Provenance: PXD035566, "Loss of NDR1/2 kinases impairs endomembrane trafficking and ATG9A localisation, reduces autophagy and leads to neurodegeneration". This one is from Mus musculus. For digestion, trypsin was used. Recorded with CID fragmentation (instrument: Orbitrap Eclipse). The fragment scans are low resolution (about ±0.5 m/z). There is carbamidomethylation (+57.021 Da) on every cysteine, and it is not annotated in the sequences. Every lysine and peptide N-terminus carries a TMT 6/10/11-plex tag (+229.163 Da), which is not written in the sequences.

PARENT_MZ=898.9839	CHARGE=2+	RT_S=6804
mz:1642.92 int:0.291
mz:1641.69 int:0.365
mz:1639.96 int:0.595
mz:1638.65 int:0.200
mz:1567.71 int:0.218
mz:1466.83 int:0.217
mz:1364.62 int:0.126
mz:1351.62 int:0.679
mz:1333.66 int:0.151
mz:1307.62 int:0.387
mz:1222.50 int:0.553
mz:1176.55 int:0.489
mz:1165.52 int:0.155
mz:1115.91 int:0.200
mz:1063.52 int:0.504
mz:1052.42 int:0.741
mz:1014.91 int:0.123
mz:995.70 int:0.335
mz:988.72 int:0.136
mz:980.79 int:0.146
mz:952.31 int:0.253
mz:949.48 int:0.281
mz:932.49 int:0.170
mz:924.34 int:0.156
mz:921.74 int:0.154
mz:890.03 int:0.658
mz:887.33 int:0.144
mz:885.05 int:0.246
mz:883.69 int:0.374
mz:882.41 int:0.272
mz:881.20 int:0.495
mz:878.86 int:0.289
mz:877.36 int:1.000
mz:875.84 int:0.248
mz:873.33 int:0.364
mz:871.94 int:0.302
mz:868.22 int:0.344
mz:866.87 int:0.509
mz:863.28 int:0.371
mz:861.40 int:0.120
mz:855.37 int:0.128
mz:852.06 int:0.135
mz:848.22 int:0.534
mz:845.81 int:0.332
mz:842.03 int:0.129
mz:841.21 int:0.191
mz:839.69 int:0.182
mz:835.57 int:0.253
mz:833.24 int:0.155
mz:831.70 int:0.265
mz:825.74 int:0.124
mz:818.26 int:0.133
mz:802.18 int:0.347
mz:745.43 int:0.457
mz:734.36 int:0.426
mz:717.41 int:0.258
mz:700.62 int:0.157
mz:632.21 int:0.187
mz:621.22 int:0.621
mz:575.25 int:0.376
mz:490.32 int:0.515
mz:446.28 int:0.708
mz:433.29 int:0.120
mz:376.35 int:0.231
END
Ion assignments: y1 +K at 376.35; y2 +G at 433.29; y3 +G at 490.32; y4 +M at 621.22; y5 +I at 734.36; y6 +N at 848.22; y7 +F at 995.70; y8 +G at 1052.42; y9 +L at 1165.52; y10 +G at 1222.50; y11 +E at 1351.62; y12 +D at 1466.83; b2 +TD at 446.28; b3 +E at 575.25; b4 +G at 632.21; b5 +L at 745.43; b6 +G at 802.18; b7 +F at 949.48; b8 +N at 1063.52; b9 +I at 1176.55; b10 +M at 1307.62; b11 +G at 1364.62; y11-H2O at 1333.66; a5 or y5-NH3 at 717.41; prec-H2O++ at 890.03
Candidates:
  TDEGLGFNIMGGK, 99%
Elemental formula: C73[13C]8H131N17[15N]2O24S
Bond coverage: 12 of 12
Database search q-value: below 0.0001
Protein: Protein lin-7 homolog B (Lin7b, O88951)
Species: Mus musculus
Residues the ladder does not order: none